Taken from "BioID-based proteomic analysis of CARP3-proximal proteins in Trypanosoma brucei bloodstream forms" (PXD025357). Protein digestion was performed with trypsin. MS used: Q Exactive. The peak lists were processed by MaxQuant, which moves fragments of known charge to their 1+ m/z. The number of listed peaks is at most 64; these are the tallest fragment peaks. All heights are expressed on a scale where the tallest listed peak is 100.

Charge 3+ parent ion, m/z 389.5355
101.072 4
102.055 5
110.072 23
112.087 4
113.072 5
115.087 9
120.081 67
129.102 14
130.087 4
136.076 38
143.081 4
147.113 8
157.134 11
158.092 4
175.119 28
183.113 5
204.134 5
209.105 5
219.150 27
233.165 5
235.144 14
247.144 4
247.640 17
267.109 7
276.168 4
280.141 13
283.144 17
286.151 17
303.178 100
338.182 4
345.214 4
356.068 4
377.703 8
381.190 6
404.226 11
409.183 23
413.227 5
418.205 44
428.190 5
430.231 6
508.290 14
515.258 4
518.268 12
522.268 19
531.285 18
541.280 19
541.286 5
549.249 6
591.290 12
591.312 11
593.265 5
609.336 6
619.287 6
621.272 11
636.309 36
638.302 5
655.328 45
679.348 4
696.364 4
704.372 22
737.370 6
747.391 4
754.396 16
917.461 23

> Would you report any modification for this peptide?
No, none to report.

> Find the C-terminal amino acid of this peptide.
It is arginine (R).

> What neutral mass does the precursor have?
1165.585 Da, found by subtracting 1.00728 from the m/z and multiplying the difference by 3.

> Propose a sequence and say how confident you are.
* AAHELNIDQR (99%)

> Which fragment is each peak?
y2	303.178
y3	418.205
b6	636.309
y1	175.119
imm(H)	110.072
b4	409.183
b5	522.268
y4	531.285
y2-NH3	286.151
b3	280.141
a2	115.087
b6-NH3	619.287
a4	381.190
imm(E)	102.055
b2	143.081
imm(Q)	101.072
y1-NH3	158.092
imm(R-NH3)	112.087

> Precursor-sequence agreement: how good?
Calculated m/z 389.5353 implies an error of +0.6 ppm.